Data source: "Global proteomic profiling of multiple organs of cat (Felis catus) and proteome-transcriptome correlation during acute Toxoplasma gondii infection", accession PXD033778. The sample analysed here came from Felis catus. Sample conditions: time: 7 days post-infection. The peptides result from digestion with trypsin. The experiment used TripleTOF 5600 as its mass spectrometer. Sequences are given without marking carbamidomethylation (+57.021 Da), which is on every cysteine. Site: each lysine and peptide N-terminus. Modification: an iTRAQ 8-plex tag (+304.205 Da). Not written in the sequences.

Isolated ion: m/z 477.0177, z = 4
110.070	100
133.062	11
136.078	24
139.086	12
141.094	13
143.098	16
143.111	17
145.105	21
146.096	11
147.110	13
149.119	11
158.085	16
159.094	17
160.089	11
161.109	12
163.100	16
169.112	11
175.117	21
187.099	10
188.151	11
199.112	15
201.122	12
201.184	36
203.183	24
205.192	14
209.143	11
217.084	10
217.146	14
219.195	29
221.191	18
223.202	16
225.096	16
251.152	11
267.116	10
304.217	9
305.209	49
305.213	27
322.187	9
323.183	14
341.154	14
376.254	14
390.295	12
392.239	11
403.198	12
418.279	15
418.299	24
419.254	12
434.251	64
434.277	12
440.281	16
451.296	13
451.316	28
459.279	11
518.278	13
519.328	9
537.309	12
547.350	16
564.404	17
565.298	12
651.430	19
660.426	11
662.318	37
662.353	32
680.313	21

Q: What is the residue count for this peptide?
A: 11 residues.

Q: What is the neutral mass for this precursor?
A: Multiplying (m/z − 1.00728) by 4 gives a neutral mass of 1904.042 Da.

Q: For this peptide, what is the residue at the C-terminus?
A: K, that is, lysine.

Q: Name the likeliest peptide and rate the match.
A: EMDQLPVHSIK, 0.90

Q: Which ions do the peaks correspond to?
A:
- 110.07: immonium H
- 305.21: cleaved tag
- 434.25: b1+
- 451.32: y1+
- 537.31: a2+
- 564.40: y2+
- 565.30: b2+
- 651.43: y3+
- 662.32: b3-H2O+
- 680.31: b3+